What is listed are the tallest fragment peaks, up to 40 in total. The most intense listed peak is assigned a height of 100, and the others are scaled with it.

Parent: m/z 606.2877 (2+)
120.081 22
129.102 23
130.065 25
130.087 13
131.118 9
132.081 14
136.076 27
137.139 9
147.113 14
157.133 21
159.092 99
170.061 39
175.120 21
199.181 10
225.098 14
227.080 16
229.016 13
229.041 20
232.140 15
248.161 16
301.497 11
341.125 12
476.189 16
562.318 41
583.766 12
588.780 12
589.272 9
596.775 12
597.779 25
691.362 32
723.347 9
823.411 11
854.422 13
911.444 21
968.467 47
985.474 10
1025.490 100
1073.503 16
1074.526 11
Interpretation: WGGGYEGGSLTK - almost certain, 99%
Theoretical neutral mass: 1210.5619 Da; Explained intensity: 55%; Cleavages seen: 8 of 11; Observed mass: 1210.561 Da; Order not shown by the fragments: G7-L10
Labelled peaks:
y1	147.113
y2	248.161
y6	562.318
y7	691.362
y8	854.422
y9	911.444
y10	968.467
y11	1025.490
y1-H2O	129.102
y1-NH3	130.087
p-NH3++	597.779
immonium Y	136.076
immonium W	159.092

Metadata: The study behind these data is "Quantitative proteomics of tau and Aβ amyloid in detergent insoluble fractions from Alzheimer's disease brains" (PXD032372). The sample originates from Homo sapiens. The sample: material: frontal cortex; clinical group: Alzheimer's disease. Digest: trypsin. Fragmentation: HCD; instrument: Orbitrap Eclipse.